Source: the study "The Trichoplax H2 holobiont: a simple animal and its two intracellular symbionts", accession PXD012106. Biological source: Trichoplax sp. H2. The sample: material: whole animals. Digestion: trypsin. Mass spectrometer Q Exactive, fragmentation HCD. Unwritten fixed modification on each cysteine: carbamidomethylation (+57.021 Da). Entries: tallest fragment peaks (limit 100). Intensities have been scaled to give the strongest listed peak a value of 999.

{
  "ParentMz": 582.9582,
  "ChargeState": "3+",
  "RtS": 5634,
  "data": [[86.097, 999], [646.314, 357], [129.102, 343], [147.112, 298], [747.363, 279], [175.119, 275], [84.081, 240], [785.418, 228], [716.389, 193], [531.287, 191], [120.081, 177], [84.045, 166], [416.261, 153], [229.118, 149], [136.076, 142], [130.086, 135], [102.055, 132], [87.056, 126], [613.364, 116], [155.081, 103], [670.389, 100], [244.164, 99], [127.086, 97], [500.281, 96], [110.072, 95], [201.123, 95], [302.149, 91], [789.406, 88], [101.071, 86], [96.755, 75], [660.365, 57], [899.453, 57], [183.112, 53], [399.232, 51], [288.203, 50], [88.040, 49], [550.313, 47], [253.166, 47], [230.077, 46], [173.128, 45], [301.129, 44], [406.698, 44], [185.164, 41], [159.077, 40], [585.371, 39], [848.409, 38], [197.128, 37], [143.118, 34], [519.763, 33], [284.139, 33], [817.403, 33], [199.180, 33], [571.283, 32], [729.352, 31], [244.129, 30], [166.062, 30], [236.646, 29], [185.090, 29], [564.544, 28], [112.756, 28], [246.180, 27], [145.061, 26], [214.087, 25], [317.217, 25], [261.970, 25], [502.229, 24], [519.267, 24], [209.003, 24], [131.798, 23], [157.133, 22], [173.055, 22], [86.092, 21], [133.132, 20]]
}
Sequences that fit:
- LRETLGDNTTDDQLR - 99%
Chemical formula: C70H119N23O29; Calculated monoisotopic mass: 1745.8544 Da; Mass error: -0.9 ppm
Identified fragments: y(1) (175.119), y(2) (288.203), y(3) (416.261), y(4) (531.287), y(5) (646.314), y(6) (747.363), y(7) (848.409), y(14)++ (817.403), b(3) (399.232), b(4) (500.281), b(5) (613.364), b(6) (670.389), b(7) (785.418), b(8) (899.453), y(6)-H2O (729.352), b(2)-NH3 (253.166), b(2)-NH3++ (127.086), a(5) (585.371), int GD-CO (145.061), int GD (173.055), int DN (230.077), Imm-E-H2O (84.045), Imm-L/I (86.097), Imm-N (87.056), Imm-D (88.040), Imm-Q (101.071), Imm-E (102.055)